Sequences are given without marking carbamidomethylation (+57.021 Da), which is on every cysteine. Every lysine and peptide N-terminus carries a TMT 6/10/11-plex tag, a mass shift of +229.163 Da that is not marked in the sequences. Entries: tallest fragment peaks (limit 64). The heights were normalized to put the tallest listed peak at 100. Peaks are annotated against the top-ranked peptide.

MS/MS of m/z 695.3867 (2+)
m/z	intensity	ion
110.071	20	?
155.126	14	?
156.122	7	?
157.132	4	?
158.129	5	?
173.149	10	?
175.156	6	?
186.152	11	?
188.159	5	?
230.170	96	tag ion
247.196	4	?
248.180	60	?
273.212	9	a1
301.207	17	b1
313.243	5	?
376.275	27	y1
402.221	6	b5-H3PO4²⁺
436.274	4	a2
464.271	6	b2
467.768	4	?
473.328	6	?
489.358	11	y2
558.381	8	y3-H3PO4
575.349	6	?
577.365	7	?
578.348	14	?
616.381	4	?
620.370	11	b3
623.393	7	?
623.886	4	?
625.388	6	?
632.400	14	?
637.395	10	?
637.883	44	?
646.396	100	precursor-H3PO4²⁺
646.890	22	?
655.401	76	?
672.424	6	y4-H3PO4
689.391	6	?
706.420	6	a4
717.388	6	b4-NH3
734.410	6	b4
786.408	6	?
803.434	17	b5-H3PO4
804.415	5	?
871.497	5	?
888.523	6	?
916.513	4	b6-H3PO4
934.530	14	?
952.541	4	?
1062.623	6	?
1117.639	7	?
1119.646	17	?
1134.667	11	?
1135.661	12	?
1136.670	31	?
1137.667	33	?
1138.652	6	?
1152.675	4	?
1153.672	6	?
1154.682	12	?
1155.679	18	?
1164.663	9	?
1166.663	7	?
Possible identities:
1) AYRNS[+79.9663]IK	0.99
Mods: phosphorylation on S5
Chemical formula: C53[13C]8H103N14[15N]2O18P
Calculated mass: 1388.7583 Da
Mass error: +0.4 ppm
Matched intensity: 36%
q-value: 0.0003
Species: Homo sapiens
Neutral mass: 1388.759 Da
Stretches of unproven order: none

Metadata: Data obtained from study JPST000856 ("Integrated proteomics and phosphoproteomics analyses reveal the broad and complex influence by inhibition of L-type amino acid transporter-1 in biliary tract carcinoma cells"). Sampled organism(s): Homo sapiens. The sample: strain: HuCCT1; material: biliary tract cancer cells; extract: IMAC phosphopeptide enrichment. Cleaved with trypsin. The spectra were recorded on Q Exactive.